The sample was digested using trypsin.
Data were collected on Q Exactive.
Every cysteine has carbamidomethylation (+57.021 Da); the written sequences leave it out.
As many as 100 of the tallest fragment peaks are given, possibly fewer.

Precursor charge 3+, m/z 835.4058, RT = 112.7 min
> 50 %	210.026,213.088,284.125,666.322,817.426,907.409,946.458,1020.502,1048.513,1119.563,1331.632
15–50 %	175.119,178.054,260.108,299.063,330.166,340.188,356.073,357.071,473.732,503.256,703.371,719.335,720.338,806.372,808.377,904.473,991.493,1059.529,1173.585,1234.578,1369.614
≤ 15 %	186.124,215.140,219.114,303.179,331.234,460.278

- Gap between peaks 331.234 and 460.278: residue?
  The gap comes to 129.044. The residue that fits is glutamate (E), residue mass 129.043.

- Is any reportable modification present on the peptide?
  No.

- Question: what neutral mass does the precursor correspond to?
  Multiplying (m/z − 1.00728) by 3 gives a neutral mass of 2503.196 Da.

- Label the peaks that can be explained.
  331.234	y3 +AIK
460.278	y4 +E
817.426	y7 +DEI
904.473	y8 +S
991.493	y9 +S
1048.513	y10 +G
1119.563	y11 +A
1234.578	y12 +D
1331.632	y13 +P
666.322	y13²⁺
503.256	b4
703.371	b6 +TV
946.458	b8 +NE
1059.529	b9 +L
1173.585	b10 +N
213.088	int(PD)
215.140	int(IT)
284.125	int(PDA)
340.188	int(PEI)

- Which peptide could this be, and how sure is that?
  #1 YPEITVNELNPDAGSSDEIEAIK, probability 0.99

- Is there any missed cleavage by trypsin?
  Zero.

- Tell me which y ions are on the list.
  y3, y4, y7, y8, y9, y10, y11, y12 and y13.

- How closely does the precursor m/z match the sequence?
  The calculated value is m/z 835.4061, and the resulting error is -0.4 ppm.

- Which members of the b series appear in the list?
  b4, b6, b8, b9 and b10.